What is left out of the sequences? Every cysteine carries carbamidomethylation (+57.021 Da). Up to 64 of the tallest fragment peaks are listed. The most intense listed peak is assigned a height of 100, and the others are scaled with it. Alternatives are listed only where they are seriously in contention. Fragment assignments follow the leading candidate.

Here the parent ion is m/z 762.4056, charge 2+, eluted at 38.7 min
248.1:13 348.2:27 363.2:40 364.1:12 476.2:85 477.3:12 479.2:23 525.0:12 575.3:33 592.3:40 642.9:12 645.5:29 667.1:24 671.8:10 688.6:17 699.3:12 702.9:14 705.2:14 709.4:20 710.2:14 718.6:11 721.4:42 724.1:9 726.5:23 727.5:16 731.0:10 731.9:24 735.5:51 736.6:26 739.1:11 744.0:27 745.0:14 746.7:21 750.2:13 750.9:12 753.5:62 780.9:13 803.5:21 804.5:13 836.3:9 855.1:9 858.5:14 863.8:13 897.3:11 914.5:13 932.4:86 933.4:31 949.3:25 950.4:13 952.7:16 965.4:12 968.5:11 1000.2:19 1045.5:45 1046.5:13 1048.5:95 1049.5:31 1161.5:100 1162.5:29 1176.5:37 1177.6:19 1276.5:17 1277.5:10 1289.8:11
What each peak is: 248.1 (y2 +TK); 363.2 (y3 +D); 476.2 (y4 +L); 575.3 (y5 +V); 803.5 (y7 +DL); 932.4 (y8 +E); 1045.5 (y9 +I); 1176.5 (y10 +M); 645.5 (y11++ +L); 348.2 (b3 +AYL); 479.2 (b4 +M); 592.3 (b5 +I); 721.4 (b6 +E); 836.3 (b7 +D); 949.3 (b8 +L); 1048.5 (b9 +V); 1161.5 (b10 +L); 1276.5 (b11 +D); 753.5 (p-H2O++); 364.1 (y3 isotope); 477.3 (y4 isotope); 804.5 (y7 isotope); 933.4 (y8 isotope); 950.4 (b8 isotope); 1046.5 (y9 isotope); 1049.5 (b9 isotope); 1162.5 (b10 isotope); 1177.6 (y10 isotope); 1277.5 (b11 isotope)
Ranking:
1. AYLMIEDLVLDTK, 99%
Modifications: none
Molecular formula: C69H114N14O22S
Calculated mass: 1522.7953 Da
Precursor mass error: +0.9 ppm
Share of listed intensity explained: 64%
Cleavages seen: 10 of 12
Species: Eubacterium limosum

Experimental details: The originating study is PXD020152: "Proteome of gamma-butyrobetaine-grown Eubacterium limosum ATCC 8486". The sample material stems from Eubacterium limosum. Sample details: strain: ATCC 8486; genome: CP019962.1; material: cells; treatment: gamma-butyrobetaine as growth substrate; dose: 50 mM; medium: defined anaerobic low salt medium. The peptides result from digestion with trypsin. Spectrometer: Orbitrap Fusion. Low-resolution MS/MS; allow 0.5 m/z on fragment masses.